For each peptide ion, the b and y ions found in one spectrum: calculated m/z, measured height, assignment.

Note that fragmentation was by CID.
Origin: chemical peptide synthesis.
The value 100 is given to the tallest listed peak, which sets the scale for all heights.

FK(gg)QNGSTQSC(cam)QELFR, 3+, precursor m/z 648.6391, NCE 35
#1 Mz 218.139 Int 6 "y3^2"
#2 Mz 282.661 Int 4 "y4^2"
#3 Mz 316.661 Int 7 "b4^2"
#4 Mz 322.187 Int 63 "y2"
#5 Mz 345.172 Int 9 "b5^2"
#6 Mz 346.690 Int 13 "y5^2"
#7 Mz 388.688 Int 15 "b6^2"
#8 Mz 390.214 Int 33 "b2"
#9 Mz 426.705 Int 32 "y6^2"
#10 Mz 435.271 Int 46 "y3"
#11 Mz 439.212 Int 17 "b7^2"
#12 Mz 470.221 Int 52 "y7^2"
#13 Mz 503.241 Int 56 "b8^2"
#14 Mz 518.272 Int 26 "b3"
#15 Mz 534.251 Int 83 "y8^2"
#16 Mz 546.757 Int 39 "b9^2"
#17 Mz 564.314 Int 59 "y4"
#18 Mz 584.774 Int 74 "y9^2"
#19 Mz 626.772 Int 91 "b10^2"
#20 Mz 628.290 Int 54 "y10^2"
#21 Mz 632.315 Int 31 "b4"
#22 Mz 656.801 Int 4 "y11^2"
#23 Mz 689.337 Int 20 "b5"
#24 Mz 690.802 Int 30 "b11^2"
#25 Mz 692.373 Int 58 "y5"
#26 Mz 713.823 Int 14 "y12^2"
#27 Mz 755.323 Int 32 "b12^2"
#28 Mz 776.369 Int 38 "b6"
#29 Mz 777.852 Int 34 "y13^2"
#30 Mz 811.865 Int 19 "b13^2"
#31 Mz 852.403 Int 64 "y6"
#32 Mz 877.416 Int 45 "b7"
#33 Mz 885.399 Int 58 "b14^2"
#34 Mz 898.921 Int 9 "y14^2"
#35 Mz 939.435 Int 100 "y7"
#36 Mz 1005.475 Int 20 "b8"
#37 Mz 1067.494 Int 20 "y8"
#38 Mz 1092.507 Int 7 "b9"
#39 Mz 1168.542 Int 7 "y9"
#40 Mz 1252.537 Int 2 "b10"

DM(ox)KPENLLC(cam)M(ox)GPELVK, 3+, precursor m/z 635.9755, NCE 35
#1 Mz 244.658 Int 2 "y4^2"
#2 Mz 246.181 Int 7 "y2"
#3 Mz 263.070 Int 7 "b2"
#4 Mz 359.265 Int 9 "y3"
#5 Mz 366.155 Int 3 "b6^2"
#6 Mz 391.165 Int 8 "b3"
#7 Mz 395.212 Int 6 "y7^2"
#8 Mz 422.697 Int 28 "b7^2"
#9 Mz 475.228 Int 62 "y8^2"
#10 Mz 479.239 Int 45 "b8^2"
#11 Mz 488.308 Int 5 "y4"
#12 Mz 531.770 Int 32 "y9^2"
#13 Mz 559.254 Int 26 "b9^2"
#14 Mz 585.361 Int 18 "y5"
#15 Mz 588.312 Int 12 "y10^2"
#16 Mz 617.260 Int 13 "b5"
#17 Mz 642.382 Int 27 "y6"
#18 Mz 661.283 Int 11 "b11^2"
#19 Mz 709.855 Int 2 "y12^2"
#20 Mz 731.303 Int 11 "b6"
#21 Mz 758.381 Int 20 "y13^2"
#22 Mz 774.331 Int 12 "b13^2"
#23 Mz 789.417 Int 42 "y7"
#24 Mz 822.428 Int 37 "y14^2"
#25 Mz 830.873 Int 32 "b14^2"
#26 Mz 844.387 Int 39 "b7"
#27 Mz 880.407 Int 80 "b15^2"
#28 Mz 949.448 Int 100 "y8"
#29 Mz 957.471 Int 24 "b8"
#30 Mz 1062.532 Int 12 "y9"
#31 Mz 1117.502 Int 2 "b9"
#32 Mz 1175.616 Int 1 "y10"

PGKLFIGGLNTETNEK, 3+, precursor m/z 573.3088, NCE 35
#1 Mz 272.168 Int 2 "b5^2"
#2 Mz 276.155 Int 5 "y2"
#3 Mz 283.176 Int 15 "b3"
#4 Mz 328.710 Int 26 "b6^2"
#5 Mz 357.221 Int 6 "b7^2"
#6 Mz 361.172 Int 7 "y6^2"
#7 Mz 385.732 Int 20 "b8^2"
#8 Mz 390.198 Int 10 "y3"
#9 Mz 396.261 Int 11 "b4"
#10 Mz 418.193 Int 13 "y7^2"
#11 Mz 442.274 Int 33 "b9^2"
#12 Mz 474.735 Int 13 "y8^2"
#13 Mz 491.246 Int 74 "y4"
#14 Mz 499.295 Int 47 "b10^2"
#15 Mz 503.246 Int 8 "y9^2"
#16 Mz 531.757 Int 13 "y10^2"
#17 Mz 543.329 Int 29 "b5"
#18 Mz 549.819 Int 29 "b11^2"
#19 Mz 588.299 Int 14 "y11^2"
#20 Mz 614.340 Int 18 "b12^2"
#21 Mz 620.289 Int 66 "y5"
#22 Mz 656.413 Int 40 "b6"
#23 Mz 661.833 Int 8 "y12^2"
#24 Mz 664.864 Int 11 "b13^2"
#25 Mz 713.434 Int 32 "b7"
#26 Mz 718.375 Int 5 "y13^2"
#27 Mz 721.336 Int 100 "y6"
#28 Mz 721.886 Int 44 "b14^2"
#29 Mz 770.456 Int 68 "b8"
#30 Mz 782.422 Int 8 "y14^2"
#31 Mz 786.407 Int 26 "b15^2"
#32 Mz 810.933 Int 30 "y15^2"
#33 Mz 835.379 Int 98 "y7"
#34 Mz 883.540 Int 39 "b9"
#35 Mz 948.463 Int 7 "y8"
#36 Mz 997.583 Int 9 "b10"
#37 Mz 1005.485 Int 7 "y9"
#38 Mz 1062.506 Int 20 "y10"

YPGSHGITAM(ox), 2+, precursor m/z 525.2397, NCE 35
#1 Mz 166.053 Int 46 "y1"
#2 Mz 237.090 Int 29 "y2"
#3 Mz 261.123 Int 8 "b2"
#4 Mz 318.145 Int 1 "b3"
#5 Mz 338.138 Int 52 "y3"
#6 Mz 395.182 Int 5 "y8^2"
#7 Mz 405.177 Int 2 "b4"
#8 Mz 442.717 Int 13 "b9^2"
#9 Mz 443.708 Int 90 "y9^2"
#10 Mz 451.222 Int 5 "y4"
#11 Mz 508.244 Int 18 "y5"
#12 Mz 542.236 Int 13 "b5"
#13 Mz 599.257 Int 5 "b6"
#14 Mz 645.302 Int 5 "y6"
#15 Mz 712.341 Int 100 "b7"
#16 Mz 732.334 Int 3 "y7"
#17 Mz 789.356 Int 32 "y8"
#18 Mz 813.389 Int 43 "b8"
#19 Mz 884.426 Int 98 "b9"
#20 Mz 886.409 Int 10 "y9"